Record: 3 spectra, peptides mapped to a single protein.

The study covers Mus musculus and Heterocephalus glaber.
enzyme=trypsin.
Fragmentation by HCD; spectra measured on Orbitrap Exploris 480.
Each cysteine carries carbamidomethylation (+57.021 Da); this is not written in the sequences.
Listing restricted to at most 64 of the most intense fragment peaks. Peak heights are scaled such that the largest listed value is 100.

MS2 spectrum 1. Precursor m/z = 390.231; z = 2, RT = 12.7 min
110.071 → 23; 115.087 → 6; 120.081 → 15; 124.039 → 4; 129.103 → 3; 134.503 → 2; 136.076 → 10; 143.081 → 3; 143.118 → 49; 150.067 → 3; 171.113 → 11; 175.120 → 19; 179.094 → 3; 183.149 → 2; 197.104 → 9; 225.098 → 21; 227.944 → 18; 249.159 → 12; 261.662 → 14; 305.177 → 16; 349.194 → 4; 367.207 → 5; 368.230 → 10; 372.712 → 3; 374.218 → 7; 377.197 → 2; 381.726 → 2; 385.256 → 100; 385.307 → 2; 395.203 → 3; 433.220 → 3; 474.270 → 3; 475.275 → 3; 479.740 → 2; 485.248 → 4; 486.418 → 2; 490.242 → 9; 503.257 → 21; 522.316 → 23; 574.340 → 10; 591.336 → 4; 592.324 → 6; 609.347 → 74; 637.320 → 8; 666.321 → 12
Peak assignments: 175.120 y1, 385.256 y3, 522.316 y4, 261.662 y4++, 609.347 y5, 305.177 y5++, 171.113 b2, 395.203 b4, 368.230 y3-NH3, 591.336 y5-H2O, 592.324 y5-NH3, 377.197 b4-H2O, 143.118 a2, 367.207 a4, 197.104 int. SH-CO, 225.098 int. SH, 110.071 imm H
Candidates, best first: {"GISHPIR": "85%", "none of these": "15%"}

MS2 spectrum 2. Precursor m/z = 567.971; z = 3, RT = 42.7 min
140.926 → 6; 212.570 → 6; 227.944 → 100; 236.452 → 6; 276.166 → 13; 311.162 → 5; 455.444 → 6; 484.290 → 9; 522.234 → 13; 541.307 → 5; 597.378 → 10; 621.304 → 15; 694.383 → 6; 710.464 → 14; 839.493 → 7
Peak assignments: 276.166 y2, 522.234 y4, 621.304 y5, 484.290 b4, 597.378 b5, 710.464 b6, 839.493 b7, 541.307 b9++
Candidates, best first: {"IRVDILENQVMDTR": "99%"}

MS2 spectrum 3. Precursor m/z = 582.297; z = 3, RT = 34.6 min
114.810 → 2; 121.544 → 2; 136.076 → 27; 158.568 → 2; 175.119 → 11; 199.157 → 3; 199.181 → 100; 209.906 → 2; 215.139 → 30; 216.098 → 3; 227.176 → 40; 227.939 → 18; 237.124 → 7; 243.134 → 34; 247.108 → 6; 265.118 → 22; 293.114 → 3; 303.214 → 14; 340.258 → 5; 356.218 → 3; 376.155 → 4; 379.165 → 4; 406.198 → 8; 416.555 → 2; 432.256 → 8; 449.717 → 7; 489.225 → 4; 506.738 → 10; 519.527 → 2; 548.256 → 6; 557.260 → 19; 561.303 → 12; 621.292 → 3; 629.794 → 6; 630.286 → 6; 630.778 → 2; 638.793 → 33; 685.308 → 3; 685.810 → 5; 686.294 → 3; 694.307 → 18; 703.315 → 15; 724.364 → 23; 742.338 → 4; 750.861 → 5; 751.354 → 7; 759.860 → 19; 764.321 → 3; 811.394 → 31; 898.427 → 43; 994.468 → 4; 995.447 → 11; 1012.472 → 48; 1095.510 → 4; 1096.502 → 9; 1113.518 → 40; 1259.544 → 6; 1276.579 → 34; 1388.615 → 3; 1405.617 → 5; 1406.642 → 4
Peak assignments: 175.119 y1, 303.214 y2, 432.256 y3, 561.303 y4, 724.364 y5, 811.394 y6, 406.198 y6++, 898.427 y7, 449.717 y7++, 1012.472 y8, 506.738 y8++, 1113.518 y9, 557.260 y9++, 1276.579 y10, 638.793 y10++, 1405.617 y11, 703.315 y11++, 759.860 y12++, 227.176 b2, 340.258 b3, 994.468 y8-H2O, 995.447 y8-NH3, 1095.510 y9-H2O, 1096.502 y9-NH3, 548.256 y9-H2O++, 1259.544 y10-NH3, 629.794 y10-H2O++, 630.286 y10-NH3++, 694.307 y11-H2O++, 750.861 y12-H2O++, 199.181 a2, 215.139 int. LE-CO, 216.098 int. TN, 237.124 int. YT-CO, 243.134 int. LE, 247.108 int. YT-H2O, 265.118 int. YT, 293.114 int. EY, 356.218 int. ILE, 136.076 imm Y
Candidates, best first: {"LILEYTNSSYEEKR": "99%"}

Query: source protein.
Glutathione S-transferase (LOC101705794, A0AAX6PK27, Heterocephalus glaber).

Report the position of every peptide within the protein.
GISHPIR (12-18), LILEYTNSSYEEKR (19-32), IRVDILENQVMDTR (97-110).

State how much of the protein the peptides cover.
Residues covered: 35; residues in the protein: 220; coverage: 16%.